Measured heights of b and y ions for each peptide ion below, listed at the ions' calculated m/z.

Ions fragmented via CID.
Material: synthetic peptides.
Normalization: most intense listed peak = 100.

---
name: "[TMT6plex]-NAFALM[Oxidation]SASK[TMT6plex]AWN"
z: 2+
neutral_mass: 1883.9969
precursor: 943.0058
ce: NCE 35
x: [344.213, 415.250, 562.319, 626.831, 633.356, 746.440, 747.435, 748.421, 771.403, 783.939, 834.467, 876.979, 893.475, 905.504, 980.507, 992.536, 1051.544, 1138.576, 1139.572, 1252.656, 1323.693, 1470.761, 1541.798]
abundance: [23, 36, 64, 9, 73, 77, 41, 86, 9, 91, 36, 100, 73, 27, 14, 45, 14, 9, 27, 14, 23, 14, 9]
ion: ["b1", "b2", "b3", "y9++", "b4", "b5", "y4", "b10++", "y12++", "b11++", "y5", "b12++", "b6", "y6", "b7", "y7", "b8", "b9", "y8", "y9", "y10", "y11", "y12"]

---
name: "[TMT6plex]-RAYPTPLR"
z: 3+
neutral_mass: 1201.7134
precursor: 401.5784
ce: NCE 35
x: [175.119, 193.132, 229.158, 288.203, 292.182, 310.690, 359.216, 373.713, 385.256, 386.271, 409.232, 409.740, 457.308, 458.266, 486.303, 514.808, 583.356, 620.372, 746.420, 817.457, 818.472]
abundance: [68, 30, 23, 19, 11, 32, 19, 15, 77, 28, 2, 55, 9, 40, 17, 100, 47, 6, 9, 4, 6]
ion: ["y1", "y3++", "b2++", "y2", "y5++", "b3++", "b4++", "y6++", "y3", "b1", "y7++", "b5++", "b2", "b6++", "y4", "b7++", "y5", "b3", "y6", "y7", "b5"]

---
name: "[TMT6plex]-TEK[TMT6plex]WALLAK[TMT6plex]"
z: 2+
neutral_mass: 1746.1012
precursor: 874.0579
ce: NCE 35
x: [331.218, 376.276, 447.313, 460.260, 502.302, 537.821, 560.397, 594.363, 644.431, 650.905, 673.481, 686.424, 708.953, 744.518, 817.518, 930.597, 1003.598, 1074.635, 1187.719, 1287.855, 1300.803, 1371.840, 1416.898]
abundance: [6, 70, 40, 8, 3, 14, 37, 19, 43, 26, 25, 10, 17, 100, 52, 29, 36, 27, 41, 23, 25, 62, 2]
ion: ["b1", "y1", "y2", "b2", "b4++", "b5++", "y3", "b6++", "y7++", "b7++", "y4", "b8++", "y8++", "y5", "b3", "y6", "b4", "b5", "b6", "y7", "b7", "b8", "y8"]

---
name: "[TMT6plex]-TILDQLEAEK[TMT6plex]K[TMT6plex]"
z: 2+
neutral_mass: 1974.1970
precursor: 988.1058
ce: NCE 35
x: [331.218, 376.276, 444.302, 531.832, 557.386, 588.374, 652.403, 672.413, 709.916, 733.534, 766.458, 800.472, 823.000, 862.576, 913.556, 933.613, 1042.598, 1062.656, 1113.635, 1175.740, 1242.678, 1303.799, 1418.826, 1531.910, 1599.936, 1644.994]
abundance: [9, 11, 16, 2, 17, 2, 25, 100, 5, 45, 4, 40, 13, 15, 24, 50, 34, 29, 14, 24, 25, 56, 24, 16, 10, 7]
ion: ["b1", "y1", "b2", "y5++", "b3", "y6++", "y7++", "b4", "y8++", "y2", "y9++", "b5", "y10++", "y3", "b6", "y4", "b7", "y5", "b8", "y6", "b9", "y7", "y8", "y9", "b10", "y10"]

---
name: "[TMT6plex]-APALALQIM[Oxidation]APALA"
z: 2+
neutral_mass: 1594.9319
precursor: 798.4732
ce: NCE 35
x: [301.207, 371.229, 442.266, 469.297, 582.381, 589.301, 653.418, 702.385, 766.502, 830.444, 894.561, 943.528, 1007.645, 1154.681, 1198.686, 1225.718, 1295.739, 1322.770]
abundance: [3, 9, 7, 3, 7, 14, 16, 10, 100, 7, 9, 3, 10, 19, 2, 21, 3, 3]
ion: ["b1", "y4", "y5", "b3", "b4", "y6", "b5", "y7", "b6", "y8", "b7", "y9", "b8", "b9", "y12", "b10", "y13", "b11"]

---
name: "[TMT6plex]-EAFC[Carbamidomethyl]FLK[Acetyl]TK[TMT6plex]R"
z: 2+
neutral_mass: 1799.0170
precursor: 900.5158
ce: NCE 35
x: [359.213, 430.250, 458.811, 532.377, 577.318, 584.307, 612.360, 633.424, 634.831, 685.894, 721.413, 737.349, 803.530, 813.460, 884.417, 916.614, 997.501, 1063.682, 1167.607, 1223.713, 1268.655, 1370.782, 1441.819, 1625.913]
abundance: [33, 31, 1, 11, 27, 2, 9, 21, 7, 11, 100, 23, 29, 50, 17, 18, 25, 24, 20, 31, 9, 24, 25, 22]
ion: ["b1", "b2", "y5++", "y2", "b3", "b7++", "y7++", "y3", "b8++", "y8++", "y9++", "b4", "y4", "b9++", "b5", "y5", "b6", "y6", "b7", "y7", "b8", "y8", "y9", "b9"]

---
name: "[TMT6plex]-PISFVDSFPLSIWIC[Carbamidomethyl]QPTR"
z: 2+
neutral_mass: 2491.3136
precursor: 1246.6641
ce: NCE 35
x: [373.219, 440.307, 501.278, 527.339, 661.309, 674.407, 773.476, 774.393, 860.430, 888.503, 960.472, 975.535, 1073.556, 1122.603, 1160.588, 1219.656, 1273.672, 1332.740, 1370.725, 1419.772, 1517.793, 1532.856, 1604.825, 1718.936, 1719.852, 1818.921, 1832.020, 1965.989, 1992.050]
abundance: [1, 13, 2, 14, 10, 18, 18, 13, 2, 90, 29, 23, 8, 34, 13, 6, 2, 8, 72, 5, 17, 9, 100, 7, 32, 18, 6, 10, 1]
ion: ["y3", "b2", "y4", "b3", "y5", "b4", "b5", "y6", "y14++", "b6", "y7", "b7", "y8", "b8", "y9", "b9", "y10", "b10", "y11", "b11", "y12", "b12", "y13", "b13", "y14", "y15", "b14", "y16", "b15"]

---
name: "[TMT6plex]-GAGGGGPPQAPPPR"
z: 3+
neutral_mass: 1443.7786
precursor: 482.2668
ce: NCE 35
x: [175.119, 233.642, 269.161, 272.172, 358.229, 369.224, 381.716, 415.250, 430.243, 458.754, 466.277, 472.272, 487.264, 515.775, 529.293, 537.314, 544.286, 579.804, 586.315, 665.373, 683.367, 762.426, 908.479, 979.516]
abundance: [3, 16, 4, 4, 1, 7, 11, 2, 28, 7, 100, 7, 1, 1, 3, 15, 3, 1, 77, 4, 7, 9, 2, 6]
ion: ["y1", "y4++", "y5++", "y2", "b2", "y3", "y7++", "b3", "y8++", "y9++", "y4", "b4", "y10++", "y11++", "b5", "y5", "y12++", "y13++", "b6", "y6", "b7", "y7", "b9", "b10"]

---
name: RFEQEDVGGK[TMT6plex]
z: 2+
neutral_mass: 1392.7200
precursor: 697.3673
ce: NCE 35
x: [304.177, 376.276, 417.232, 433.297, 452.712, 481.222, 490.319, 545.783, 561.278, 589.387, 619.317, 690.321, 704.414, 805.348, 833.457, 904.416, 961.515, 1018.459, 1090.558, 1237.626]
abundance: [4, 10, 2, 19, 1, 2, 17, 3, 4, 100, 12, 13, 5, 85, 4, 4, 12, 2, 4, 31]
ion: ["b2", "y1", "y6++", "y2", "b7++", "b8++", "y3", "y8++", "b4", "y4", "y9++", "b5", "y5", "b6", "y6", "b7", "y7", "b9", "y8", "y9"]

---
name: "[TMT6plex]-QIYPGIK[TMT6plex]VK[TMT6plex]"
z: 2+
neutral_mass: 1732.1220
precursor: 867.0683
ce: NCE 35
x: [358.229, 376.276, 471.313, 473.347, 475.344, 501.857, 550.384, 629.900, 631.915, 634.376, 679.434, 688.458, 731.429, 788.450, 832.602, 901.534, 945.686, 1002.708, 1099.760, 1258.792, 1262.824, 1357.861, 1375.908]
abundance: [22, 34, 34, 10, 6, 3, 16, 7, 13, 52, 23, 12, 2, 63, 16, 7, 8, 9, 100, 5, 31, 12, 17]
ion: ["b1", "y1", "b2", "y4++", "y2", "y5++", "y6++", "b7++", "y7++", "b3", "b8++", "y8++", "b4", "b5", "y3", "b6", "y4", "y5", "y6", "b7", "y7", "b8", "y8"]

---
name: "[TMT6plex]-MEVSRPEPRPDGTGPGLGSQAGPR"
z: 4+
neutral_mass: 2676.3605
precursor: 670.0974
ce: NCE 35
x: [272.172, 329.193, 361.211, 400.230, 416.731, 437.906, 465.257, 470.254, 490.253, 508.599, 528.289, 529.779, 561.289, 578.305, 580.296, 583.627, 589.322, 612.647, 615.321, 615.978, 631.654, 635.313, 656.356, 672.342, 676.354, 683.839, 688.356, 697.023, 717.367, 730.045, 760.053, 762.396, 773.060, 783.732, 785.426, 790.906, 802.739, 810.416, 835.090, 841.430, 842.448, 874.937, 918.467, 923.464, 929.508, 939.501, 996.522, 1097.570, 1139.576, 1154.591, 1155.603, 1366.671]
abundance: [1, 2, 2, 3, 22, 3, 5, 3, 14, 100, 6, 57, 4, 1, 9, 1, 5, 5, 4, 4, 10, 4, 4, 1, 4, 2, 4, 2, 4, 22, 10, 3, 3, 5, 6, 2, 13, 66, 5, 25, 23, 2, 2, 23, 2, 8, 3, 1, 1, 21, 15, 1]
ion: ["y2", "y3", "b1", "y4", "b5++", "b9+++", "b6++", "y10++", "b2", "b11+++", "y5", "b7++", "b13+++", "b8++", "b14+++", "y18+++", "b3", "b15+++", "y6", "y19+++", "b16+++", "y14++", "b9++", "y7", "b4", "y15++", "b18+++", "y21+++", "b19+++", "y22+++", "b20+++", "b11++", "y23+++", "b21+++", "y8", "b12++", "b22+++", "y17++", "b23+++", "b13++", "y9", "y18++", "b15++", "y19++", "b6", "y10", "y11", "y12", "b20++", "y13", "b8", "y15"]

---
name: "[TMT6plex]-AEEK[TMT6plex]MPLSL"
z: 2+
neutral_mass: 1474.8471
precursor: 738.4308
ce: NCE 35
x: [301.207, 429.271, 430.250, 459.288, 523.810, 524.299, 559.292, 560.311, 572.825, 629.367, 672.883, 916.550, 917.569, 1046.612, 1047.591, 1175.654, 1257.728]
abundance: [8, 9, 20, 37, 3, 95, 24, 7, 34, 100, 57, 17, 25, 20, 41, 11, 1]
ion: ["b1", "y4", "b2", "y6++", "y7++", "b5++", "b3", "y5", "b6++", "b7++", "b8++", "b4", "y6", "y7", "b5", "y8", "b7"]